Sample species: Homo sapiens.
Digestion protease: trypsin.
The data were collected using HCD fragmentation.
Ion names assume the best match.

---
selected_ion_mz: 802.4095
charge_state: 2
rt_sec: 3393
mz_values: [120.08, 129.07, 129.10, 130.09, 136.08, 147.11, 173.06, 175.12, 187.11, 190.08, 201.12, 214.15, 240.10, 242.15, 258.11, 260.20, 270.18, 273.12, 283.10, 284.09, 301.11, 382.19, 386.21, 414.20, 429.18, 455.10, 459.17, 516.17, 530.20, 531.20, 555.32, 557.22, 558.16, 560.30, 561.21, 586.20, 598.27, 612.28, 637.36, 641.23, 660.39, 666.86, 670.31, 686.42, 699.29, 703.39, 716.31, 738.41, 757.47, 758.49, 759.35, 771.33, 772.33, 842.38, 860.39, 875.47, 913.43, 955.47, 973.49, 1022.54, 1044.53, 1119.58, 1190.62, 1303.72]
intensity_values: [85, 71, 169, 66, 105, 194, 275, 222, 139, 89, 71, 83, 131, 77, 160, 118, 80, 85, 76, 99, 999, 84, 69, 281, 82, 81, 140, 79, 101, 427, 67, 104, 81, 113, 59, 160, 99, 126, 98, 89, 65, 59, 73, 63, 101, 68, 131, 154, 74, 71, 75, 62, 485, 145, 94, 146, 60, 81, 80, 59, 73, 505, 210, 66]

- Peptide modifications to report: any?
  Yes. Reportable: carbamylation on the N-terminus.

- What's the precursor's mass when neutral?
  The value is 1602.804 Da, the product of (m/z − 1.00728) and 2.

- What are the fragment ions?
  147.11: y(1)+
260.20: y(2)+
637.36: y(5)+
738.41: y(6)+
875.47: y(7)+
1022.54: y(8)+
1119.58: y(9)+
560.30: y(9)++
1190.62: y(10)+
173.06: b(1)+
301.11: b(2)+
414.20: b(3)+
129.10: y(1)-H2O+
130.09: y(1)-NH3+
283.10: b(2)-H2O+
284.09: b(2)-NH3+
273.12: a(2)+
386.21: a(3)+
214.15: int(QI-CO)
242.15: int(QI)
382.19: int(PFH)
612.28: int(PFHTE)
759.35: int(PFHTEF)
120.08: imm. F

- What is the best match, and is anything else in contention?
  #1 (carb)-EQIAPFHTEFTIK [99%]

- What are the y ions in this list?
  y1, y2, y5, y6, y7, y8, y9 and y10.